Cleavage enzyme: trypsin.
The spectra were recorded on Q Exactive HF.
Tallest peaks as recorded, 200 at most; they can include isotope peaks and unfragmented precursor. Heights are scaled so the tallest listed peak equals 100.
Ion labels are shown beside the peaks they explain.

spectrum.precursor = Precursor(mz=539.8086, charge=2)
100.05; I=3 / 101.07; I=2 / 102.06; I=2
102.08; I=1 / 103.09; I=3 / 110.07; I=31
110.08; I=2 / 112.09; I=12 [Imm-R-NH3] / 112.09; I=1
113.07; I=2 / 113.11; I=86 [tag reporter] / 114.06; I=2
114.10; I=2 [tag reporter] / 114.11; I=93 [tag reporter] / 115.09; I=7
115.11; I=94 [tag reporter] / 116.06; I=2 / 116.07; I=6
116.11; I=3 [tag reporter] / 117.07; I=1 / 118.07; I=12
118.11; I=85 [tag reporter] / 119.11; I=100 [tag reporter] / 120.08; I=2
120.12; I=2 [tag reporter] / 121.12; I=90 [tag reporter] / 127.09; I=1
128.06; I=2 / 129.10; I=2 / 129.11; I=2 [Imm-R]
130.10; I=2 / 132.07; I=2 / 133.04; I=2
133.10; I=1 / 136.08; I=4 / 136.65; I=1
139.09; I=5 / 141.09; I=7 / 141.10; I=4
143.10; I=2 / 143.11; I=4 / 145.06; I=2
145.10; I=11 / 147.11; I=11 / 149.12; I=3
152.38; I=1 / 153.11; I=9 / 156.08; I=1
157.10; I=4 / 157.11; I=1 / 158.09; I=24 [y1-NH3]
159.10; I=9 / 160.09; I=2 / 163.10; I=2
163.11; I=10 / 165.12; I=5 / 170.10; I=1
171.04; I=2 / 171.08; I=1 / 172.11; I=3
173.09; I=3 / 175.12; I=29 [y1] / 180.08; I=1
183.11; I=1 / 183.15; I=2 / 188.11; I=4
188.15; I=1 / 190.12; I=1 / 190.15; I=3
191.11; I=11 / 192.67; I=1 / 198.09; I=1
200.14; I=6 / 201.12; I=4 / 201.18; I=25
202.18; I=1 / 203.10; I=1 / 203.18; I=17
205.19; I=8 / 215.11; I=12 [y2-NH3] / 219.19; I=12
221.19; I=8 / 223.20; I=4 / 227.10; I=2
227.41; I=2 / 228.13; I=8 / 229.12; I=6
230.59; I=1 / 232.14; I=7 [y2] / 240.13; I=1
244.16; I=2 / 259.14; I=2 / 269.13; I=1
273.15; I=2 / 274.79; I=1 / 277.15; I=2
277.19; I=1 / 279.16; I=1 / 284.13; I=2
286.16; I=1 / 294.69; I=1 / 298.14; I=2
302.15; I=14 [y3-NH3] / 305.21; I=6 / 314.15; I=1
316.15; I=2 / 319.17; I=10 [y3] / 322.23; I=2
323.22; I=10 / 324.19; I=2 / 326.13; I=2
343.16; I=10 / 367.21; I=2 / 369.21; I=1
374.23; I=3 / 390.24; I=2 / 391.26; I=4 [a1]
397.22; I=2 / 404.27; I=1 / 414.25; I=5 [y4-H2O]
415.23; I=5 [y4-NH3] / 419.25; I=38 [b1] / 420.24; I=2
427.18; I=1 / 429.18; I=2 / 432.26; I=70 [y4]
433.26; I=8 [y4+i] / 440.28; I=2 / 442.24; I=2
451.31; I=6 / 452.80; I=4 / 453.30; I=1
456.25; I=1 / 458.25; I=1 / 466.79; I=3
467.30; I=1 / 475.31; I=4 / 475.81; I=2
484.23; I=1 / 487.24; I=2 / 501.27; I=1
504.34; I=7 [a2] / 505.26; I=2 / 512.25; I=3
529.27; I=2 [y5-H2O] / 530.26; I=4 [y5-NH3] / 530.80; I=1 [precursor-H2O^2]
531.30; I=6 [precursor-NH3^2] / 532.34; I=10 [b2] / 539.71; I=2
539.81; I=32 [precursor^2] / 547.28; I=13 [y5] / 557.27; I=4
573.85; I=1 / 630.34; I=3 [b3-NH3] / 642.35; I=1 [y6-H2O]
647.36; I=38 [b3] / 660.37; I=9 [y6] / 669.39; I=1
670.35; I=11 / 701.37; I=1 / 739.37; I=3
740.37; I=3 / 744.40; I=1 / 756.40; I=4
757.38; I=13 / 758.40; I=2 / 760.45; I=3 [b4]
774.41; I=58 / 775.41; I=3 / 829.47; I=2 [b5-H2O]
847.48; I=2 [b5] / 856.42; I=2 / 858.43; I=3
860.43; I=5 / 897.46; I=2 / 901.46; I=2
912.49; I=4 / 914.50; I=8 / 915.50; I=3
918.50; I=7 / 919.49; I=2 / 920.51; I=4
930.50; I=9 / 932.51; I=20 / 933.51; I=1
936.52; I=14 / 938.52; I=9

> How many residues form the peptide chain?
It has 7 residues.

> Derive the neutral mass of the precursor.
Result 1077.603 Da; calc: (m/z − 1.00728) × 2.

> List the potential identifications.
(itraq8)-NIDLSGR
Chance of being right: 99%
Other contenders: -

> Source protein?
Nibrin C-terminal domain-containing protein (A0A8C2XWL6), residues 220 to 226; the same sequence is also encoded elsewhere (other genes: 5).

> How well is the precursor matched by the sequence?
Since the calculated m/z is 539.8115, the error works out to -5.4 ppm.

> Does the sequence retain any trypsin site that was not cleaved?
There are none.

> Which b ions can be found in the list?
b1, b2, b3, b4 and b5.